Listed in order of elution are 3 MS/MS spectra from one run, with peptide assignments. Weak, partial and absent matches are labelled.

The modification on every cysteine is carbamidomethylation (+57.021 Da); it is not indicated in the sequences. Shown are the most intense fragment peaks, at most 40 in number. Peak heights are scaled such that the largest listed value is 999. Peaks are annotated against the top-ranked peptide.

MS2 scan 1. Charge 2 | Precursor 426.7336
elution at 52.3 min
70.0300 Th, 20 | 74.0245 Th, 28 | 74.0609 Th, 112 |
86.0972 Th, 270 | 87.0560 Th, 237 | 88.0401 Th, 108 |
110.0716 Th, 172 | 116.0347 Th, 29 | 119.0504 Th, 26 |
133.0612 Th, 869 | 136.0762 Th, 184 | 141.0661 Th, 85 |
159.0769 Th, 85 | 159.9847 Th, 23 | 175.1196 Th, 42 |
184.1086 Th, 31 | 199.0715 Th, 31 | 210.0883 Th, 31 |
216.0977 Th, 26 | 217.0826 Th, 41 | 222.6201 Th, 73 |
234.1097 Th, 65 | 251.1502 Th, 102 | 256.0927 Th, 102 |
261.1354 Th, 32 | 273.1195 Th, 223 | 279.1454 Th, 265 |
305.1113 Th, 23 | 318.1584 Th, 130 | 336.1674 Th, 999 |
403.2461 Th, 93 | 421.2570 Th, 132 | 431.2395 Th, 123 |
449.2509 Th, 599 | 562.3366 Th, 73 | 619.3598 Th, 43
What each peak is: nothing assigned
Leading candidate: no reliable match
Precursor neutral mass: 851.453 Da

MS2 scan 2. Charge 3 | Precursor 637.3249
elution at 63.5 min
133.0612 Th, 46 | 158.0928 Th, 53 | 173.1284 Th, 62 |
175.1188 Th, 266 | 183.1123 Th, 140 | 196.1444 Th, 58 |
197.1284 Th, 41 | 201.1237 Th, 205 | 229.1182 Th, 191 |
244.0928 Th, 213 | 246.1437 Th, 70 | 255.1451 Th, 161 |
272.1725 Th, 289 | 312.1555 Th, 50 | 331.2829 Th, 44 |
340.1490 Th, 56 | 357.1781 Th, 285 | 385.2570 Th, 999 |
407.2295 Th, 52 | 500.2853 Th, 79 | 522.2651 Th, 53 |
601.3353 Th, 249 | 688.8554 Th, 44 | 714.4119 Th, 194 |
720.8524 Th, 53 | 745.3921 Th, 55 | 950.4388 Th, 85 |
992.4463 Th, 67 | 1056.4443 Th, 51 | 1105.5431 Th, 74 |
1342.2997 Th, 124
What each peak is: nothing assigned
Leading candidate: no reliable match
Precursor neutral mass: 1908.953 Da

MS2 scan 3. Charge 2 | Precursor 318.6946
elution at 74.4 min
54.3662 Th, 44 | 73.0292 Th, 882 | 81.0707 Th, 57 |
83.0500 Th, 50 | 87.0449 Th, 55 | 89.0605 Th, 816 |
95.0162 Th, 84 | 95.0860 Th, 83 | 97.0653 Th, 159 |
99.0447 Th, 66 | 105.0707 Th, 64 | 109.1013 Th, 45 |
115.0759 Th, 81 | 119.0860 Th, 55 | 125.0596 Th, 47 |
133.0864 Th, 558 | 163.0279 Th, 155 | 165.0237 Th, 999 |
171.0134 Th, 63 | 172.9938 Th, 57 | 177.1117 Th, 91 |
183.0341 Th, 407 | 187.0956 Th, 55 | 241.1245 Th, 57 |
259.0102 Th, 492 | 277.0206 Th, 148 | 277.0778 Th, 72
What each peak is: nothing assigned
Leading candidate: unidentified
Precursor neutral mass: 635.375 Da

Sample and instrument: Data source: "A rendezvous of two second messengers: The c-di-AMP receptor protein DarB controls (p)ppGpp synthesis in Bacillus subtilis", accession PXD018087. This sample is of Bacillus subtilis subsp. subtilis str. 168 origin. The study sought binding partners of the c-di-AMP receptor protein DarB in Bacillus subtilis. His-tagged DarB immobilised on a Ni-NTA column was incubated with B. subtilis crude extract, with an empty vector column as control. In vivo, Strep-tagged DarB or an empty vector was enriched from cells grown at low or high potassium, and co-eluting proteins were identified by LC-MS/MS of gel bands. Experimental condition: strain: 168; material: affinity pull-down eluate; extract: SDS-PAGE gel band, in-gel trypsin digest. Digest: trypsin. The data were collected using HCD fragmentation.